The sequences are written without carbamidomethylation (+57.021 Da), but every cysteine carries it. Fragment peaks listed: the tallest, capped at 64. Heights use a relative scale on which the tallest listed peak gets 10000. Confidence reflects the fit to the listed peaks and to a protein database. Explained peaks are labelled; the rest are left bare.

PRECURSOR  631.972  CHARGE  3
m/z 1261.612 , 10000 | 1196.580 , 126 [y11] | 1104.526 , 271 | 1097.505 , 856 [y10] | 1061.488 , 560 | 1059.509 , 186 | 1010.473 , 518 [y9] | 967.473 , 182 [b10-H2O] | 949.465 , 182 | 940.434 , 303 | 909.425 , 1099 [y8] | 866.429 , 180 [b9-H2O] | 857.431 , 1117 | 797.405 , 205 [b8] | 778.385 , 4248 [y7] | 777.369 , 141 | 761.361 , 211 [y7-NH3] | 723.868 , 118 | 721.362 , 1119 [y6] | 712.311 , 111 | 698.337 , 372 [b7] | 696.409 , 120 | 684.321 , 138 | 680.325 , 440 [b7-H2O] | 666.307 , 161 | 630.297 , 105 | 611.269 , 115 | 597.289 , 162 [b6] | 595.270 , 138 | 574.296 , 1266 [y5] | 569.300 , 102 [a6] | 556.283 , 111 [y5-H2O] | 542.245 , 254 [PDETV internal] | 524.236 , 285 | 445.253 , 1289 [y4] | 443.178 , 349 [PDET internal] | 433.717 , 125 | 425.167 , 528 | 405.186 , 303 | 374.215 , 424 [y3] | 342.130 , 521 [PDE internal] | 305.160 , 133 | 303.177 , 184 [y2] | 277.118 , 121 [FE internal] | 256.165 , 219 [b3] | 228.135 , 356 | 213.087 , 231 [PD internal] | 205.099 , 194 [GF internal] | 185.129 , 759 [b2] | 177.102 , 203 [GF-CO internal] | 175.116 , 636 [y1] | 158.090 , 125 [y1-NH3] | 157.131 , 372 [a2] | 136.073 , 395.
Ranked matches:
* IAAPDETVSTMGFEAAQR (secure)
Modifications: none; Elemental formula: C80H128N22O29S; Calculated mass: 1892.8938 Da; Species: Enterobacter cloacae; Neutral mass: 1892.894 Da; Stretches of unproven order: I1-A2, P4-E6

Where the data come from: The sample comes from Enterobacter cloacae. Recorded for this sample: strain: ATCC 23355; material: cell lysate; extract: streptavidin enrichment of click-labelled proteins. The sample was digested using trypsin. These spectra were measured on Q Exactive Plus. The peak lists were processed by MaxQuant, which moves fragments of known charge to their 1+ m/z.